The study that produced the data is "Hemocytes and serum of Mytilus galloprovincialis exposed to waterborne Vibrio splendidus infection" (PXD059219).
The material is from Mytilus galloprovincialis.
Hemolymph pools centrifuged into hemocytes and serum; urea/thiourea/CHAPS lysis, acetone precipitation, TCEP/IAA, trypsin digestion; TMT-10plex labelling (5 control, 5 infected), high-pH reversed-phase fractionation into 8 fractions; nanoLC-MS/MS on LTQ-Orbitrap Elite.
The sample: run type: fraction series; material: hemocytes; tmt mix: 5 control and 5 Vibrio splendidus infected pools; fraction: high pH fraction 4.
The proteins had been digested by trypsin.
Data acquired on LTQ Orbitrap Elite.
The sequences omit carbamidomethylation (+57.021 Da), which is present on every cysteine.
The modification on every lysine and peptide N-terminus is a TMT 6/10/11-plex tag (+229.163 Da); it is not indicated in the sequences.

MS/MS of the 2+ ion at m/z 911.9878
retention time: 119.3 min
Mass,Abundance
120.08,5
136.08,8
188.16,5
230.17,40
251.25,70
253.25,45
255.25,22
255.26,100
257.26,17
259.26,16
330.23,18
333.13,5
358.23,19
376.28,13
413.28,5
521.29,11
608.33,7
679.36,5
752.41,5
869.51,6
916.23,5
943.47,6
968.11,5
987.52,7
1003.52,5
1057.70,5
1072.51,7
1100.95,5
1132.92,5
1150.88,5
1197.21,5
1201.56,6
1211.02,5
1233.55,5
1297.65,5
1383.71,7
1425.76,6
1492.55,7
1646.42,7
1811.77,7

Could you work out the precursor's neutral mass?
1821.961 Da, i.e. (m/z − 1.00728) × 2.

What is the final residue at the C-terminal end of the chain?
Lysine, i.e. K.

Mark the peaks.
- y1, 376.28
- b1, 358.23
- b2, 521.29
- b3, 608.33
- b4, 679.36
- b6, 943.47
- b7, 1072.51
- b8, 1201.56
- a1, 330.23
- F immonium, 120.08
- Y immonium, 136.08
- whole tag, 230.17

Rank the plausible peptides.
QYSATYEEFVK (confidence 0.99)

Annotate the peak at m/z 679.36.
For m/z 679.36, the assignment is b4: the first 4 residues (QYSA), charge 1+.

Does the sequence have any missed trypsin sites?
There are none.

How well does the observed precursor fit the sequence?
Error +3.1 ppm vs. calculated m/z 911.9850.

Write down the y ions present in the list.
y1.